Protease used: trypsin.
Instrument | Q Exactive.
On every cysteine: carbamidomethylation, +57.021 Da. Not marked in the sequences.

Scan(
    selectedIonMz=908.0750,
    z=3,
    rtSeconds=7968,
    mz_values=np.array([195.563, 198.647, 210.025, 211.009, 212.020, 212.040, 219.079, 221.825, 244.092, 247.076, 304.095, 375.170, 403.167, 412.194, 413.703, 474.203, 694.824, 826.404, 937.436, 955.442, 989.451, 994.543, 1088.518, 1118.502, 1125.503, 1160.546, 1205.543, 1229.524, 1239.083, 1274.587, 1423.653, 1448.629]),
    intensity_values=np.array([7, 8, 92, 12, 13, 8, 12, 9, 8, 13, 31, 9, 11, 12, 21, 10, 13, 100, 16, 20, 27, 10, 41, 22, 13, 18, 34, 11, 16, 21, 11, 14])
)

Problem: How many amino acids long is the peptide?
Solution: Residues: 22.

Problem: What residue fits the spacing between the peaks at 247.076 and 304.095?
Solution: The gap is 57.019, which matches glycine (G), residue mass 57.021.

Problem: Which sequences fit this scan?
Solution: N(+0.98)MGVAPRFDVWNESYEPWQHMK
How sure: 0.98

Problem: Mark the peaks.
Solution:
219.079,a2
244.092,internal NE
247.076,b2
304.095,b3
375.170,a4
403.167,b4
413.703,y6++
474.203,b5
694.824,b12++
826.404,y6
937.436,y7-H2O
955.442,y7
989.451,b9
1088.518,b10
1118.502,y8
1160.546,y18++
1205.543,y9
1274.587,b11
1448.629,y11

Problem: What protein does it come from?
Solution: Uncharacterized protein (C4B63_83g30, A0A2V2UUU7, Trypanosoma cruzi), residues 14 to 35 (other genes whose proteins hold it: 2).